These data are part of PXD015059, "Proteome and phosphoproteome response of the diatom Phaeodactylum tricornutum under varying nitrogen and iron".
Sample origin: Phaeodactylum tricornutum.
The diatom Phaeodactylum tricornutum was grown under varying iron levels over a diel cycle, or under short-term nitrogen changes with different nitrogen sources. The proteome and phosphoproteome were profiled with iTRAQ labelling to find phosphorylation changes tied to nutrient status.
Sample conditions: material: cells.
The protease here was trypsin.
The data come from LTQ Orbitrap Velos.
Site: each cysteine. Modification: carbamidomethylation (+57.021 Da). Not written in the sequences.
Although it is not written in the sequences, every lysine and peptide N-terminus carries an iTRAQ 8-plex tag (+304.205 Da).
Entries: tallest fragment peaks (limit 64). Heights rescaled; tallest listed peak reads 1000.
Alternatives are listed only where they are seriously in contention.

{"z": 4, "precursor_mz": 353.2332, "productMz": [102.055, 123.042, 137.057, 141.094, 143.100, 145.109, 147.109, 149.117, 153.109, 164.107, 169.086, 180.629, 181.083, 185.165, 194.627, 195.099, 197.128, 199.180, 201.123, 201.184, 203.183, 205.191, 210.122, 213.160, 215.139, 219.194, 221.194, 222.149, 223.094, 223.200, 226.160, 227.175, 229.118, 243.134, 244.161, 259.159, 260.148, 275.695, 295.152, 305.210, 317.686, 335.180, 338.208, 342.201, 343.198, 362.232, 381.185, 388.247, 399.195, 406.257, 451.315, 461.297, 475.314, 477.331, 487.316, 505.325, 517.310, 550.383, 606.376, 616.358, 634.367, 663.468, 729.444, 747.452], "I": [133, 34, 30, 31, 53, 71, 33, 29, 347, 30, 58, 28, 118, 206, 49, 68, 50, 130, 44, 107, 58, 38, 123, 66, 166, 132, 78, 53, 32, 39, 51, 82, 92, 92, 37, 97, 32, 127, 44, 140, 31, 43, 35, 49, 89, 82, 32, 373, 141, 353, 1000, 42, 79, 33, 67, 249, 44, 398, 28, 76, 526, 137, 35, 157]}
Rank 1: TVEILVK - confident, 99%
Chemical formula: C51[13C]14H116N14[15N]2O17; Calculated mass: 1408.9115 Da; Mass error: -5.5 ppm; Matched intensity: 61%
Fragment assignments: 102.055 immonium E, 185.165 internal LV-CO, 199.180 internal IL-CO, 201.123 internal VE-CO, 213.160 internal LV, 215.139 internal EI-CO, 226.160 y1^2, 227.175 internal IL, 229.118 internal VE, 243.134 internal EI, 275.695 y2^2, 305.210 intact tag, 342.201 internal VEI, 406.257 b1, 451.315 y1, 477.331 a2, 487.316 b2-H2O, 505.325 b2, 550.383 y2, 606.376 a3, 616.358 b3-H2O, 634.367 b3, 663.468 y3, 729.444 b4-H2O, 747.452 b4